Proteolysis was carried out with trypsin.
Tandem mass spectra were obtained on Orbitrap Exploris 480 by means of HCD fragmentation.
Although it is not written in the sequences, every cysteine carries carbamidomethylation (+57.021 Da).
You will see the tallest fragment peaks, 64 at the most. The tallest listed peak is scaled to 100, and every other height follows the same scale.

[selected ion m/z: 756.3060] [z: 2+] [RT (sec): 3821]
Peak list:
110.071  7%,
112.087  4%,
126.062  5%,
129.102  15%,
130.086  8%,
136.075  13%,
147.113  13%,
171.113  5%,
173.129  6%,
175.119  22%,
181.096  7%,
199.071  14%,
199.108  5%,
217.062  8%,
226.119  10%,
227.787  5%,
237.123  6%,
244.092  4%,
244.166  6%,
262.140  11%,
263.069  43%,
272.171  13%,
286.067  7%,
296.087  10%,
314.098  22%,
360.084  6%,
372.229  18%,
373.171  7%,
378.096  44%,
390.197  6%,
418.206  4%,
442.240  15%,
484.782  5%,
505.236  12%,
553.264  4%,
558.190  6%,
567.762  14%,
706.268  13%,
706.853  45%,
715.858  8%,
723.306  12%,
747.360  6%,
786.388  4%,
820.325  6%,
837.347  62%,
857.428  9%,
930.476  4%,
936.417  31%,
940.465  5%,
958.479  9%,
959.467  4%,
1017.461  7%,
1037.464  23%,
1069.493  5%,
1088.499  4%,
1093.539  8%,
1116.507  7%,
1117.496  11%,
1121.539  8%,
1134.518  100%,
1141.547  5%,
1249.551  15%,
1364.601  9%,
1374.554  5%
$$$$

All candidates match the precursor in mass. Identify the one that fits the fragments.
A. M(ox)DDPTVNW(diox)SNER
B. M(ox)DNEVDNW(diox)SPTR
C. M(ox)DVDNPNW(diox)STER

A, that is, M(ox)DDPTVNW(diox)SNER.

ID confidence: 0.90
Labelled peaks:
m/z 175.12: y(1)
m/z 418.21: y(3)
m/z 505.24: y(4)
m/z 723.31: y(5)
m/z 837.35: y(6)
m/z 936.42: y(7)
m/z 1037.46: y(8)
m/z 1134.52: y(9)
m/z 567.76: y(9)²⁺
m/z 1249.55: y(10)
m/z 263.07: b(2)
m/z 378.10: b(3)
m/z 820.33: y(6)-NH3
m/z 1116.51: y(9)-H2O
m/z 1117.50: y(9)-NH3
m/z 199.07: b(2)-CH4SO
m/z 314.10: b(3)-CH4SO
m/z 360.08: b(3)-H2O
m/z 558.19: b(5)-H2O
m/z 171.11: internal PT-CO
m/z 181.10: internal PT-H2O
m/z 199.11: internal PT
m/z 244.09: internal NE
m/z 112.09: Imm-R-NH3